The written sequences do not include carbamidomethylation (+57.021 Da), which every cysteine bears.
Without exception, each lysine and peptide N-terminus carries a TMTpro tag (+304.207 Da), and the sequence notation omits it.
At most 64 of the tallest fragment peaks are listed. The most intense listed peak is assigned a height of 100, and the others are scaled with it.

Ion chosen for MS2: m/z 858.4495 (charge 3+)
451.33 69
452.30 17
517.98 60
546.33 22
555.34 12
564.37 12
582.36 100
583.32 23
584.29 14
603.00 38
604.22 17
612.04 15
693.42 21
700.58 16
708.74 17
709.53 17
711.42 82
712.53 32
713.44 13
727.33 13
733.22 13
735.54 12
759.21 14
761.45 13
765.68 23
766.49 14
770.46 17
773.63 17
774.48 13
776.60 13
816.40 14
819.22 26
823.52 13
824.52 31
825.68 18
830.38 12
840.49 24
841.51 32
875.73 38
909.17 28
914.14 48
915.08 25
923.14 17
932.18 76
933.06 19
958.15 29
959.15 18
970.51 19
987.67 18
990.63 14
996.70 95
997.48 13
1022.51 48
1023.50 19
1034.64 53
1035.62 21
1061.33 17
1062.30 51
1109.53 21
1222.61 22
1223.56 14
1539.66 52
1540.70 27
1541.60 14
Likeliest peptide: SEDCILSLDSDPLLEMK (99%)
Modifications: only the fixed ones | Precursor mass error: +0.2 ppm | Backbone bonds with an ion: 9 of 16 | Protein match: Wings apart-like protein homolog (WAPL, Q7Z5K2) | Taxon: Homo sapiens | Order taken from the database: S1-L6, D9-D11
Peak annotations: 451.33 is y1; 582.36 is y2; 711.42 is y3; 824.52 is y4; 1034.64 is y6; 517.98 is y6++; 733.22 is y10++; 776.60 is y11++; 1022.51 is b6; 1109.53 is b7; 1222.61 is b8; 612.04 is b8++; 1539.66 is b11; 770.46 is b11++; 819.22 is b12++; 875.73 is b13++; 932.18 is b14++; 996.70 is b15++; 1062.30 is b16++; 564.37 is y2-H2O; 693.42 is y3-H2O; 603.00 is b8-H2O++; 761.45 is b11-H2O++; 923.14 is b14-H2O++; 987.67 is b15-H2O++; 452.30 is y1 iso1; 583.32 is y2 iso1; 712.53 is y3 iso1; 825.68 is y4 iso1; 1023.50 is b6 iso1; 1035.62 is y6 iso1; 1223.56 is b8 iso1; 1540.70 is b11 iso1

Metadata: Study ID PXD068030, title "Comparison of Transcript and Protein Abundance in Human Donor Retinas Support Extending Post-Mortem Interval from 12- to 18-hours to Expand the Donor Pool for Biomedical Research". Sample organism: Homo sapiens. Recorded for this sample: material: retina (macular punch inferior to fovea); mixed in multiplex: post-mortem interval 12 h and 18 h, 7 donors; fraction: high pH fraction 22% acetonitrile. The digest was prepared with trypsin. Instrument used: Orbitrap Eclipse. Fragmentation used: CID. MS2 resolution: low (0.5 m/z tolerance).